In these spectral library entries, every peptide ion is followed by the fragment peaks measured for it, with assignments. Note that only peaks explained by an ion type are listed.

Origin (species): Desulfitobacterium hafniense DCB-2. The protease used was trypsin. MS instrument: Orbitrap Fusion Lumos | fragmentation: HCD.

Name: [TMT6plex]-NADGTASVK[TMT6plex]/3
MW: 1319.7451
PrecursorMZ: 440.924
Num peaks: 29
141.066 5 internal GT-H2O
159.077 4 internal GT
159.113 19 internal SV-CO
169.098 1 internal SV-H2O
187.108 2 internal SV
230.171 25 intact tag
316.220 4 a1
344.215 23 b1
359.250 2 y1-NH3
376.278 100 y1
387.257 8 a2
415.253 26 b2
475.347 33 y2
513.253 2 b3-NH3
530.280 49 b3
544.368 3 y3-H2O
562.379 44 y3
587.301 44 b4
615.406 4 y4-H2O
633.417 9 y4
660.354 18 a5
670.339 30 b5-H2O
688.349 27 b5
731.392 4 a6
741.376 3 b6-H2O
759.386 8 b6
818.424 2 a7
828.408 10 b7-H2O
846.420 3 b7
Certainty: very high, 99%